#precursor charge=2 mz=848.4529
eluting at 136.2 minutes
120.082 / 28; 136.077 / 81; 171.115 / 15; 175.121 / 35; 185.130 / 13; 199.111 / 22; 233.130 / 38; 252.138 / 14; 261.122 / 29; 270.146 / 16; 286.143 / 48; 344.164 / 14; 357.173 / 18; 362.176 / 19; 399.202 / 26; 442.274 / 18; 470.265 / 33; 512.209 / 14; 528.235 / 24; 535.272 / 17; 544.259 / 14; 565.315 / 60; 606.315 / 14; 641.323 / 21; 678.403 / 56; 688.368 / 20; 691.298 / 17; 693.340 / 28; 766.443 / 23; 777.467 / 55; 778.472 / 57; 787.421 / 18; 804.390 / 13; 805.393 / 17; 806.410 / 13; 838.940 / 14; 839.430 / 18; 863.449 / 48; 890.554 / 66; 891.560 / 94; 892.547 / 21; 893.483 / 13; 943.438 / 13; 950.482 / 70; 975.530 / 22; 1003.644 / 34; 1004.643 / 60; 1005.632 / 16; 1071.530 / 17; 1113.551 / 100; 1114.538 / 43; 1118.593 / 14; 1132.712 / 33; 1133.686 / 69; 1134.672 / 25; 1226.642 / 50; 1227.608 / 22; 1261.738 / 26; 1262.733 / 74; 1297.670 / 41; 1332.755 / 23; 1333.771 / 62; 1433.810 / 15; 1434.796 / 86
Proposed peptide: DGILALYSGLSASLC(+57.02)R
Probability correct: 99%
Modifications: carbamidomethylation on C15
Calculated monoisotopic mass: 1694.8662 Da
Intensity explained: 27%
Backbone bonds with an ion: 10 of 15
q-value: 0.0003
Protein: Mitochondrial dicarboxylate carrier (SLC25A10, Q9UBX3)
Taxon: Homo sapiens
Interpreted peaks: 136.077 imm Y | 175.121 y1 | 286.143 b3 | 442.274 a5 | 470.265 b5 | 535.272 y4 | 606.315 y5 | 693.340 y6 | 863.449 y8 | 950.482 y9 | 1113.551 y10 | 1226.642 y11 | 1297.670 y12

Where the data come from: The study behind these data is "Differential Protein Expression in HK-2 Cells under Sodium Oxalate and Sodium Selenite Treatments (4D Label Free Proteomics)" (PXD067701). The sample was prepared from Homo sapiens. Experimental condition: strain: HK-2; material: cells. Protease for the digest: trypsin. Instrument: Q Exactive, HCD.